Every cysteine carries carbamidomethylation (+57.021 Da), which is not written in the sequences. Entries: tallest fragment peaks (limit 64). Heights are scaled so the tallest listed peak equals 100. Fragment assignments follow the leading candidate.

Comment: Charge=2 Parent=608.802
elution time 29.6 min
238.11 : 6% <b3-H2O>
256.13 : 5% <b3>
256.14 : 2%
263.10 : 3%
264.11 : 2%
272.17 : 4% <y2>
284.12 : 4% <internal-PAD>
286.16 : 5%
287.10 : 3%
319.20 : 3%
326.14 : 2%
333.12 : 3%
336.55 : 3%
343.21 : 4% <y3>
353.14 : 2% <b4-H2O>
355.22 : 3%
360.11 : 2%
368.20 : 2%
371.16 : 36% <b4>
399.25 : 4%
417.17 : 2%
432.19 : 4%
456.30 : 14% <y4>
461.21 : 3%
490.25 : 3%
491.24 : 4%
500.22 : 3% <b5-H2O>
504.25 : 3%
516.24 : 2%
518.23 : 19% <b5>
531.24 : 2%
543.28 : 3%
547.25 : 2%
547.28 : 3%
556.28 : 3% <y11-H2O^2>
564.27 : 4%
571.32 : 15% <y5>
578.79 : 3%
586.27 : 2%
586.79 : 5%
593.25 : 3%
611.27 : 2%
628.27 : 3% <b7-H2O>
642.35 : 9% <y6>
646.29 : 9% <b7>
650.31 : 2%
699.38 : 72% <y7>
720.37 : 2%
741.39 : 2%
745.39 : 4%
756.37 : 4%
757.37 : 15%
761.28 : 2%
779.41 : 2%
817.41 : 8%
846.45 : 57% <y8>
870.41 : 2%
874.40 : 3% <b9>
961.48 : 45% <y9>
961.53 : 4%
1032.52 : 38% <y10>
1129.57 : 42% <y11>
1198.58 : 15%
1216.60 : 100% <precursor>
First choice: SPADFGADIAPR
Reliability: confident
PTMs: none; Intensity explained: 76%; Cleavages seen: 10 of 11; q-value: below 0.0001; Source protein: Electron transfer flavoprotein subunit beta (etfB, Q57AT3); Residues: 203-214

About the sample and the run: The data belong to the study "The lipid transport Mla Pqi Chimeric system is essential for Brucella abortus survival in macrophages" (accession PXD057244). The sample is from Brucella abortus. Sample details: material: cell lysate; extract: Strep-tag affinity pull-down of MpcA (MagStrep XT beads). The protease used was trypsin. Acquisition instrument: timsTOF Pro.